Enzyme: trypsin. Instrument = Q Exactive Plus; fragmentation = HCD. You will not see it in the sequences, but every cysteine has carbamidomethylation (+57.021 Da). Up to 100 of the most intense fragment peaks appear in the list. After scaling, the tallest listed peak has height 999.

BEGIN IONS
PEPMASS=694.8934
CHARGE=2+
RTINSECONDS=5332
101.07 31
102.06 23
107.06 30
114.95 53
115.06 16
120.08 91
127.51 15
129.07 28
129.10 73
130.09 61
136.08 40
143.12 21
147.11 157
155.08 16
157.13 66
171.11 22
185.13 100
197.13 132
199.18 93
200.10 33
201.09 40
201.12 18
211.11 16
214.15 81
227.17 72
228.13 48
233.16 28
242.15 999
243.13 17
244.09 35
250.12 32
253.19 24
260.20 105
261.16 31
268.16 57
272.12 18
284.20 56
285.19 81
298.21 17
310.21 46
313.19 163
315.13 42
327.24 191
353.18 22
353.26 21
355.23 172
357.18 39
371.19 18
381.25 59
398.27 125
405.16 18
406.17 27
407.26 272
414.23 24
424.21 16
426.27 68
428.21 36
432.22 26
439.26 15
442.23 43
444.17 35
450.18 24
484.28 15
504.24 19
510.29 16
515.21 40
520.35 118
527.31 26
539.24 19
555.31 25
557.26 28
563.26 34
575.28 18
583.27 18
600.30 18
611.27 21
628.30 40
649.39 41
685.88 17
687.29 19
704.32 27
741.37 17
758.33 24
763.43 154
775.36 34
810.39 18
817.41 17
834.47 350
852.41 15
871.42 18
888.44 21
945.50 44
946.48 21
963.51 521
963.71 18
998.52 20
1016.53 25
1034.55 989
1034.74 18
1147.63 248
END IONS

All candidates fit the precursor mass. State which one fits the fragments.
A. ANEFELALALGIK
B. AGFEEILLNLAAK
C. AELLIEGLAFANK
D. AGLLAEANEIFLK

Answer: D
For the b and y ions, the match counts are 6 for A, 2 for B, 3 for C and 15 for D.

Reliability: 99%
Fragment matches:
y_1+: 147.11
y_2+: 260.20
y_3+: 407.26
y_4+: 520.35
y_5+: 649.39
y_6+: 763.43
y_7+: 834.47
y_8+: 963.51
y_9+: 1034.55
y_10+: 1147.63
b_2+: 129.07
b_3+: 242.15
b_4+: 355.23
b_5+: 426.27
b_6+: 555.31
y_1-H2O+: 129.10
y_1-NH3+: 130.09
y_8-H2O+: 945.50
y_8-NH3+: 946.48
y_9-H2O+: 1016.53
b_9-NH3+: 852.41
a_2+: 101.07
a_3+: 214.15
a_4+: 327.24
a_5+: 398.27
a_6+: 527.31
precursor-H2O++: 685.88
internal GL-CO: 143.12
internal LA-CO: 157.13
internal GL: 171.11
internal LA: 185.13
internal LL-CO: 199.18
internal AE: 201.09
internal LL: 227.17
internal IF-CO: 233.16
internal EI: 243.13
internal NE: 244.09
internal IF: 261.16
internal AEA: 272.12
internal GLL: 284.20
internal LLA: 298.21
internal EAN: 315.13
internal NEI: 357.18
internal ANEI: 428.21
internal EANE: 444.17
internal NEIF: 504.24
Imm-E: 102.06
Imm-F: 120.08